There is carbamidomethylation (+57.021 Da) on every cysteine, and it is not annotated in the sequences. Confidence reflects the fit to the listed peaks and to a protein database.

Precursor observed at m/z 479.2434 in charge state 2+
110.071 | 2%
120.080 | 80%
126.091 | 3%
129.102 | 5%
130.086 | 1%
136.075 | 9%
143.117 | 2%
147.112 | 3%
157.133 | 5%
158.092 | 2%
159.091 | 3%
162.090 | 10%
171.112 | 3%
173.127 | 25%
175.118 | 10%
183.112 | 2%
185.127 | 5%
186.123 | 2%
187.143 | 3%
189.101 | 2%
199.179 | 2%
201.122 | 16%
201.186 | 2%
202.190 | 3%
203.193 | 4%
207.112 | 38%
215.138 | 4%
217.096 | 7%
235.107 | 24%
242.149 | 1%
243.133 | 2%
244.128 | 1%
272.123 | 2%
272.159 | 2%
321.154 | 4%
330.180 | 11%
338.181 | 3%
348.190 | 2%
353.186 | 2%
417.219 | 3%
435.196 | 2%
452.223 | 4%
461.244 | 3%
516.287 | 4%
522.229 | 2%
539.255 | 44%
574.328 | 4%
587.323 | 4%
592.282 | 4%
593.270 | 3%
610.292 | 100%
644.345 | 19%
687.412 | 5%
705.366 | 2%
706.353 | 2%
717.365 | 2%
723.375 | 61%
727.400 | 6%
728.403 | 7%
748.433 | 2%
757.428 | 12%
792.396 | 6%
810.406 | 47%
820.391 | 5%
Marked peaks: y1+ 175.118 | y2+ 338.181 | y3+ 452.223 | y4+ 539.255 | y5+ 610.292 | y6+ 723.375 | y7+ 810.406 | b2+ 235.107 | b3+ 348.190 | y1-NH3+ 158.092 | y2-NH3+ 321.154 | y3-NH3+ 435.196 | y4-NH3+ 522.229 | y5-H2O+ 592.282 | y5-NH3+ 593.270 | y6-H2O+ 705.366 | y6-NH3+ 706.353 | y6-H2O++ 353.186 | y7-H2O+ 792.396 | b2-H2O+ 217.096 | b3-H2O+ 330.180 | a2+ 207.112 | internal IA-CO 157.133 | internal SI-CO 173.127 | internal SI-H2O 183.112 | internal IA 185.127 | internal SI 201.122 | internal SIA 272.159 | imm. F 120.080 | imm. Y 136.075
Possible identities:
1. FSIASNYR (confidence 99%)
Molecular formula: C43H64N12O13
Error: +0.7 ppm
Backbone bonds with an ion: 7 of 7
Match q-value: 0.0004
Observed mass: 956.472 Da
Order not fixed by the main ion series: none

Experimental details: The sample: organism: mouse gut microbiome with Escherichia coli spike-in; material: feces peptides spiked with E. coli peptides; treatment: 13C-labeled E. coli peptide spike-in; dose: 50 atom% 13C. The sample was digested using trypsin. Peptides were fragmented with HCD and the spectra were recorded on Orbitrap Fusion.